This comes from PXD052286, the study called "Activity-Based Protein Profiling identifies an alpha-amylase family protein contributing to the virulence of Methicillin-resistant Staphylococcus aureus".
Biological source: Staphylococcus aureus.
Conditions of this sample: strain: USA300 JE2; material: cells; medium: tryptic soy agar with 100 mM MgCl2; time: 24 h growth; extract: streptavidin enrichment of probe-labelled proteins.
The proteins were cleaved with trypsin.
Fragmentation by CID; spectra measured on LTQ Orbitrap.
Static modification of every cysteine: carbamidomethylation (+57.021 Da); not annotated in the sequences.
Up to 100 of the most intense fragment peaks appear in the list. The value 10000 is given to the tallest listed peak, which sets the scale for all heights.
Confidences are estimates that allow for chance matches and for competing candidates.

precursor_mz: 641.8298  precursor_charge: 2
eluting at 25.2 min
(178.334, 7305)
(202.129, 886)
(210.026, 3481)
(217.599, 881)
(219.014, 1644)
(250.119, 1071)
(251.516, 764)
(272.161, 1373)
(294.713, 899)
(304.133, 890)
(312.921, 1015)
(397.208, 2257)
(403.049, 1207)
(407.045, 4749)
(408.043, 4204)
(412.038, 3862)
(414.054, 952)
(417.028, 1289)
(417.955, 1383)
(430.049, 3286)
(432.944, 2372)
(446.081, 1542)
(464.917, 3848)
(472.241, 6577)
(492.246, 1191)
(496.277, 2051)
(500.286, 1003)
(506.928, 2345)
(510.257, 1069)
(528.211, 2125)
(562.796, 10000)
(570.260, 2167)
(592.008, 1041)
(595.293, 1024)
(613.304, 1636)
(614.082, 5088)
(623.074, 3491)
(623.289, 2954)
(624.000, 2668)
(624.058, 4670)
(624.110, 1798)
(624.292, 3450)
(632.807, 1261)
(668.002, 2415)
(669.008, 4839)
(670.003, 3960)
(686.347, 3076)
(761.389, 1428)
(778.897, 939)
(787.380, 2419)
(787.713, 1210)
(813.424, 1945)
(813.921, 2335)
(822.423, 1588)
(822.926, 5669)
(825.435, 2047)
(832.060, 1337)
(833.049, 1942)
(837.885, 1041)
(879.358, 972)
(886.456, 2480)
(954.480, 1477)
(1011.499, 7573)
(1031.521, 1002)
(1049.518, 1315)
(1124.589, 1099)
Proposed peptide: SAIGEDTIVYSK
Estimated probability: 0.99
Other contenders: none
Mods: none
Mass error: -0.2 ppm
Explained intensity: 21%
Cleavages seen: 7 of 11
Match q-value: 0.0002
Protein match: Proline--tRNA ligase (proS, Q99UK9)
Residues: 214-225
Precursor neutral mass: 1281.645 Da
Specificity: one end was not made by the enzyme
Order taken from the database: S1-A2, D6-I8, S11-K12
Explained peaks: 272.16 (b3); 397.21 (y3); 496.28 (y4); 562.80 (y10^2); 787.38 (b8); 825.44 (y7); 886.46 (b9); 954.48 (y8); 1011.50 (y9); 1049.52 (b10); 1124.59 (y10)